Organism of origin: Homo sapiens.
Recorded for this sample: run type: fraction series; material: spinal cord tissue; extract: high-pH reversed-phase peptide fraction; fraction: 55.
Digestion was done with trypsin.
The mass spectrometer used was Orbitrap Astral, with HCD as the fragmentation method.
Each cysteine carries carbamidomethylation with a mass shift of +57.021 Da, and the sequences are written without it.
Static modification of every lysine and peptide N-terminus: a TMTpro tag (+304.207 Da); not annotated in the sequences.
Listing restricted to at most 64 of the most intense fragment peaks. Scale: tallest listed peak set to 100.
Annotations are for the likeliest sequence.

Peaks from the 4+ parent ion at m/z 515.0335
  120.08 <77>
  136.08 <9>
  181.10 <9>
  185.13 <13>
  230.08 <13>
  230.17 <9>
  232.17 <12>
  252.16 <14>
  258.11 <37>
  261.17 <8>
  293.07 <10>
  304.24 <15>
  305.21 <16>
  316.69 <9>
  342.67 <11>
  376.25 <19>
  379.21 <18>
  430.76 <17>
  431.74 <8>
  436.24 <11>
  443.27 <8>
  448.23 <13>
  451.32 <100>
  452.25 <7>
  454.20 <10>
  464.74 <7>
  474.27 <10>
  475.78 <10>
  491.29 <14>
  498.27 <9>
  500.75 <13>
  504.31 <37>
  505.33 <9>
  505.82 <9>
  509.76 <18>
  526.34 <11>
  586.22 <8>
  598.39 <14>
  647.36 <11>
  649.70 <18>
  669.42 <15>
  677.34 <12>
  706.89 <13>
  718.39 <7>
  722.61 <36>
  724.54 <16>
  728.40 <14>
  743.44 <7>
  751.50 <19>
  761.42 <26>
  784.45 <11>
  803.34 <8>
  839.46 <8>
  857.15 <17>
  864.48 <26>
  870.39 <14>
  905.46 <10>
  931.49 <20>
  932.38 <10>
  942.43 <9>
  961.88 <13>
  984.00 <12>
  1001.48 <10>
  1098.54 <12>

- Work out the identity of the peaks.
  120.08 → imm(F)
258.11 → AAD internal
305.21 → cleaved tag
376.25 → b1
451.32 → y1
504.31 → b2
598.39 → y2
669.42 → y3
761.42 → b4
784.45 → y4
1001.48 → b6-NH3

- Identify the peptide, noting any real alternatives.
  AQQEQELAADAFK
ID confidence: 99%
Runners-up: n/a

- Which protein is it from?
  Glucosidase 2 subunit beta (PRKCSH, P14314), residues 207 to 219.